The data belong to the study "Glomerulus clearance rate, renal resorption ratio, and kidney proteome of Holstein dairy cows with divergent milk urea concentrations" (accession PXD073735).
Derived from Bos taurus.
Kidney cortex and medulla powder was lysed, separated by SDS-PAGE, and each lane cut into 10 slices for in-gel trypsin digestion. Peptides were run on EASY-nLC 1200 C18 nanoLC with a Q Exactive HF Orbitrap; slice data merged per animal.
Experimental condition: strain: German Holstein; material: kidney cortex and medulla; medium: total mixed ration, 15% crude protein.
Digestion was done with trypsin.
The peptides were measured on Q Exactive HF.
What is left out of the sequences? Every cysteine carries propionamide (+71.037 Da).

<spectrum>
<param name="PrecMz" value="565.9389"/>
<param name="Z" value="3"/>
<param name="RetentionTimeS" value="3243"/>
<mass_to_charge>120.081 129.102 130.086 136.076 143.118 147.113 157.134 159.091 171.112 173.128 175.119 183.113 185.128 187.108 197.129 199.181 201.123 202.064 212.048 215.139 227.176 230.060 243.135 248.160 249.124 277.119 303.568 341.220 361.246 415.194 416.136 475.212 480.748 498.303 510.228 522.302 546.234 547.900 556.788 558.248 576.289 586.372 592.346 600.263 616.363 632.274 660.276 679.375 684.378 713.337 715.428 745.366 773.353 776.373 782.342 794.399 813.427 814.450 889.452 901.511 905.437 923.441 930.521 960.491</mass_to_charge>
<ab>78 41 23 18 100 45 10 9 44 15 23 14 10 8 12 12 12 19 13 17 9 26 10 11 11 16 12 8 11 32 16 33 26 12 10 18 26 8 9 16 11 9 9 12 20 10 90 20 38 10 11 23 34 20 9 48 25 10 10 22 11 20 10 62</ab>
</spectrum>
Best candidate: REEMNLEDSANFIK, 99%
Mods: none; Chemical formula: C71H114N20O26S; Matched intensity: 36%; Backbone bonds with an ion: 8 of 13; From protein: Calcium-transporting ATPase (ATP2A2, A0AAA9T933); Precursor neutral mass: 1694.795 Da; Order not shown by the fragments: R1-E3, A10-I13
Annotation:
ion	m/z
F immonium	120.081
y1-H2O	129.102
y1-NH3	130.086
y1	147.113
b3	415.194
b4	546.234
y5	592.346
b5	660.276
y6	679.375
a6	745.366
b6	773.353
y7	794.399
y8-H2O	905.437
y8	923.441